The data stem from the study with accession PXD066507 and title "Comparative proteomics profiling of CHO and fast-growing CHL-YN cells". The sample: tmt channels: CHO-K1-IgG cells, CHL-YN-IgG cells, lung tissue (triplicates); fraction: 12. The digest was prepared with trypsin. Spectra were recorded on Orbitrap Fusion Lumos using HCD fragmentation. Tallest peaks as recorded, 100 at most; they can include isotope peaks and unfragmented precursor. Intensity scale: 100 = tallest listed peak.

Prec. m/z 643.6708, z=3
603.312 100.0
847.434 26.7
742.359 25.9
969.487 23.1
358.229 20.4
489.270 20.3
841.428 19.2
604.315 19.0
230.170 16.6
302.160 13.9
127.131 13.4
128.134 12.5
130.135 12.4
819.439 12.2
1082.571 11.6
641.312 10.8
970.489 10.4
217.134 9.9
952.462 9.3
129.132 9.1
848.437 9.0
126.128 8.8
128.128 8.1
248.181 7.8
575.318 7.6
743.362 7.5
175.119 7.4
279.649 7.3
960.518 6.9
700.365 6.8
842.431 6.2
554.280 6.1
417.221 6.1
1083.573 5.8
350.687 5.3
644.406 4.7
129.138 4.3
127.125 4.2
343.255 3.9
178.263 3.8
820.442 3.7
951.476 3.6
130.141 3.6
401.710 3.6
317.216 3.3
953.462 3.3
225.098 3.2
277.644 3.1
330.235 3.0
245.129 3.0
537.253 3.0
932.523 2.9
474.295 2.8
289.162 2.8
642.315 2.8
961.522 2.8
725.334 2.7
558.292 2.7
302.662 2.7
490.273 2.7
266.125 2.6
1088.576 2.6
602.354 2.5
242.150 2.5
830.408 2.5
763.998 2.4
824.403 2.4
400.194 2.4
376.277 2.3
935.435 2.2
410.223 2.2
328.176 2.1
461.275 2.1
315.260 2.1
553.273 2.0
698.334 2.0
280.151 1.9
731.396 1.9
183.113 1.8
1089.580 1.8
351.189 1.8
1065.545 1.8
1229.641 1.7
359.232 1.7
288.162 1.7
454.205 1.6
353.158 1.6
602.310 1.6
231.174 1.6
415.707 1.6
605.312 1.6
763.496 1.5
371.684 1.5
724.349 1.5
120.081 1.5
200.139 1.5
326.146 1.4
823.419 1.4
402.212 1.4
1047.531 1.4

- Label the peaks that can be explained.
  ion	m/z
y1	175.12
y2	289.16
y3	417.22
y4	554.28
y4^2	277.64
y5	641.31
y6	742.36
y6^2	371.68
y7	841.43
y8	969.49
y9	1082.57
y10	1229.64
b1	358.23
b2	489.27
b3	603.31
b4	700.37
b5	847.43
b6	960.52
b7	1088.58
y3-NH3	400.19
y4-NH3	537.25
y6-H2O	724.35
y6-NH3	725.33
y7-H2O	823.42
y7-NH3	824.40
y8-H2O	951.48
y8-NH3	952.46
y9-NH3	1065.55
b5-NH3	830.41
a1	330.24
a2	461.28
a3	575.32
a5	819.44
a6	932.52
int PF-CO	217.13
int SH	225.10
int IQ	242.15
int PF	245.13
int HQ	266.13
int TSH	326.15
int SHQ	353.16
int TSHQ	454.21
imm(F)	120.08
tag ion	230.17
reporter	126.13
reporter	127.13
reporter	127.13
reporter	128.13
reporter	128.13
reporter	129.13
reporter	129.14
reporter	130.14
reporter	130.14
tag ion isotope	231.17
b1 isotope	359.23
b2 isotope	490.27
b3 isotope	604.32
y5 isotope	642.32
y6 isotope	743.36
a5 isotope	820.44
y7 isotope	842.43
b5 isotope	848.44
y8-NH3 isotope	953.46
b6 isotope	961.52
y8 isotope	970.49
y9 isotope	1083.57
b7 isotope	1089.58

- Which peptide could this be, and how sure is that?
  (tmt)-QMNPFIQVTSHQNR
ID confidence: almost certain

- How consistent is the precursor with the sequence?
  The m/z calculates to 643.6703, so the error is +0.8 ppm.

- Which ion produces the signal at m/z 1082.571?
  The m/z 1082.571 peak is y9, meaning the last 9 residues (IQVTSHQNR), charge 1+.

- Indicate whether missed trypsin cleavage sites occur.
  It has none.